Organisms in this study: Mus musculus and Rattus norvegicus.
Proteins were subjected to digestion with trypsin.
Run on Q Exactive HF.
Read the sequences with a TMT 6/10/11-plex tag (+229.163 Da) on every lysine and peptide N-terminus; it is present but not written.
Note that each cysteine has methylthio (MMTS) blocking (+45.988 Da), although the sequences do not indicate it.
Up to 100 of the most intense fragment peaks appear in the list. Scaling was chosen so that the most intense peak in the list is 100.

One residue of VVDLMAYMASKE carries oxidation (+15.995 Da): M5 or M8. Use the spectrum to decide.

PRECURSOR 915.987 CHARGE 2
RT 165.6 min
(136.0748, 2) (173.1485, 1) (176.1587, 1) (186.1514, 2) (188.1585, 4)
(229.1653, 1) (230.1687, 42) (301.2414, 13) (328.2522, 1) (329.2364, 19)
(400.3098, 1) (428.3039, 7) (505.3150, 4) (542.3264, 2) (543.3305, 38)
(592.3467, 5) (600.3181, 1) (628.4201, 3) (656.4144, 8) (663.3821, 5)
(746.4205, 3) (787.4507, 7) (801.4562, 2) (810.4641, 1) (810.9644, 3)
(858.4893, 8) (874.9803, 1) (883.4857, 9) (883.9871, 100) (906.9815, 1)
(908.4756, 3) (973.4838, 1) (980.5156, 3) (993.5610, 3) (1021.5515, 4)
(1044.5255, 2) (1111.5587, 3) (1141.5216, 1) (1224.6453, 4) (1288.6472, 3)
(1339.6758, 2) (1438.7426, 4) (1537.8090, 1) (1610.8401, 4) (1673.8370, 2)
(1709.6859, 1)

ion(s): b5 at 787.4507, b6 at 858.4893 and b7 at 1021.5515 | fits: M8 | does not fit: M5. The modification is on M8: VVDLMAYM[Oxidation]ASKE.

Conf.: 0.99
Interpreted peaks: immonium Y at 136.0748 | cleaved tag at 230.1687 | a1 at 301.2414 | b1 at 329.2364 | a2 at 400.3098 | b2 at 428.3039 | y2 at 505.3150 | b3 at 543.3305 | y3 at 592.3467 | a4 at 628.4201 | b4 at 656.4144 | y4 at 663.3821 | y5-CH4SO at 746.4205 | b5 at 787.4507 | b6 at 858.4893 | p-CH4SO++ at 883.9871 | p-H2O++ at 906.9815 | y6 at 973.4838 | y7-CH4SO at 980.5156 | a7 at 993.5610 | b7 at 1021.5515 | y7 at 1044.5255 | y8-CH4SO at 1111.5587 | y9-CH4SO at 1224.6453 | y9 at 1288.6472 | y10-CH4SO at 1339.6758 | y11-CH4SO at 1438.7426